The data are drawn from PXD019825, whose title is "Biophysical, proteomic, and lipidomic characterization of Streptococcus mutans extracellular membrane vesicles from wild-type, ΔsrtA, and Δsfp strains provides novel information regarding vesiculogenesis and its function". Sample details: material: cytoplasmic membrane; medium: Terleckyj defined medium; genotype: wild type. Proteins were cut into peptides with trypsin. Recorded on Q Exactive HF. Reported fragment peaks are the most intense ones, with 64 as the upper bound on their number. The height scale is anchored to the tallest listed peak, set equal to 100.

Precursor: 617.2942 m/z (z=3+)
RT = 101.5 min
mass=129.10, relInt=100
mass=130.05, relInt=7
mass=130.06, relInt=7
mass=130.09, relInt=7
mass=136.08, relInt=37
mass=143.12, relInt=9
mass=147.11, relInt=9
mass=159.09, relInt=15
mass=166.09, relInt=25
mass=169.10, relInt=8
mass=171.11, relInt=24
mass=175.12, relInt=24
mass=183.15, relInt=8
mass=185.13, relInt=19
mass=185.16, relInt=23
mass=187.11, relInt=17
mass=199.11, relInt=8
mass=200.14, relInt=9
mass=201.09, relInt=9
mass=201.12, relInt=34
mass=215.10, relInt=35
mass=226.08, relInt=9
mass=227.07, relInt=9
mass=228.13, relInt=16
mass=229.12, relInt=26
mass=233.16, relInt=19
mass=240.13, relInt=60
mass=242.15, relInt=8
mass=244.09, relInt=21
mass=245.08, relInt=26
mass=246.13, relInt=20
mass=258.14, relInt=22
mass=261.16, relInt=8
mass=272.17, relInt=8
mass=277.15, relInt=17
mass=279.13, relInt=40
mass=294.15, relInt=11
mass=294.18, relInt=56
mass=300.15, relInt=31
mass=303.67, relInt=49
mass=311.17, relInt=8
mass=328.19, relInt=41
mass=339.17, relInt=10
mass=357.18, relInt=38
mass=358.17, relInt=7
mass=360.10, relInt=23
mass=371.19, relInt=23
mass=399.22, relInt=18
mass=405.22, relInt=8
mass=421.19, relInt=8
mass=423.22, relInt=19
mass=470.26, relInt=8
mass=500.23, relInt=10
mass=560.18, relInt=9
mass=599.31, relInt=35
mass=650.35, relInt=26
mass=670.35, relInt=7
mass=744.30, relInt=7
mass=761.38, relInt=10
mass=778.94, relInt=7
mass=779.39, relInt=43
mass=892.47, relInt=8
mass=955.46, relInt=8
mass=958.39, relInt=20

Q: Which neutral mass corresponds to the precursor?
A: The calculation (m/z − 1.00728) × 3 returns 1848.861 Da.

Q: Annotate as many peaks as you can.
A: y1 = 166.09, a2 = 187.11, b2 = 215.10, y2-NH3 = 277.15, y2 = 294.18, int(DLA) = 300.15, b3 = 328.19, int(IEN-H2O) = 339.17, int(IEN) = 357.18, int(DED) = 360.10, int(DLAA) = 371.19, b4 = 399.22, y3-H2O = 405.22, y3 = 423.22, b5 = 470.26, b6 = 599.31, y5 = 650.35, y6-H2O = 761.38, y6 = 779.39, y7 = 892.47, b9 = 958.39

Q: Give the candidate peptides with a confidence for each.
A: VDLAAEDEDIENLEKF [0.99]

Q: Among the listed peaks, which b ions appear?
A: b2, b3, b4, b5, b6 and b9.